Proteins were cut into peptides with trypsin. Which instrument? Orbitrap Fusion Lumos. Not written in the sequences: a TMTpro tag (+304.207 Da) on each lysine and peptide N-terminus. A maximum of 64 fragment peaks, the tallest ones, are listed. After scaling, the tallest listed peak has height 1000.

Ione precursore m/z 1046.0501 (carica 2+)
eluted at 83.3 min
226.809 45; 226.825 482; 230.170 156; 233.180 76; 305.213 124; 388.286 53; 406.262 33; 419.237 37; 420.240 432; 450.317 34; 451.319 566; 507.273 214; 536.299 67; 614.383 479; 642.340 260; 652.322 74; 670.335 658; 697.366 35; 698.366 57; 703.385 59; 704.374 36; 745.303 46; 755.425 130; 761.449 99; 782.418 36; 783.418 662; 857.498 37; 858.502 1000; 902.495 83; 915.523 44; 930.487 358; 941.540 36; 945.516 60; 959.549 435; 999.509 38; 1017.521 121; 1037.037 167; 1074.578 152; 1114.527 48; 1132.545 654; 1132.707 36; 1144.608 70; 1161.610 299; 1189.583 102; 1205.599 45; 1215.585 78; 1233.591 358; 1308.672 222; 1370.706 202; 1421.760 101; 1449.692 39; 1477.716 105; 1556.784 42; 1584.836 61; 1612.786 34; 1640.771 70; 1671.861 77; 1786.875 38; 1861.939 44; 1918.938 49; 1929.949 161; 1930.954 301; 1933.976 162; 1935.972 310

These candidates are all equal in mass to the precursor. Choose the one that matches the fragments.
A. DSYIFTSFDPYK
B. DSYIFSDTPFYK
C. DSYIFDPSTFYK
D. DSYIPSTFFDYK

Selected: B, DSYIFSDTPFYK.

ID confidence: 0.99
Matched peaks:
y4: 858.502
b4: 783.418
b3: 670.335
b7: 1132.545
y1: 451.319
y2: 614.383
y5: 959.549
b1: 420.240
b8: 1233.591
b5: 930.487
y7: 1161.610
a3: 642.340
y8: 1308.672
b2: 507.273
precursor-H2O++: 1037.037
y6: 1074.578
a4: 755.425
tag ion: 305.213
b6: 1017.521
b10: 1477.716
y9: 1421.760
y3: 761.449
a5: 902.495
b8-H2O: 1215.585
y11: 1671.861
b3-H2O: 652.322
b11: 1640.771
y10: 1584.836
b7-H2O: 1114.527
a8: 1205.599
b6-H2O: 999.509
y5-H2O: 941.540
a11: 1612.786
Likely also present: TMWPEAGAPGAFIAVDR (2+), giving y9 945.516, y12 1144.608, y14 1370.706, y15 1556.784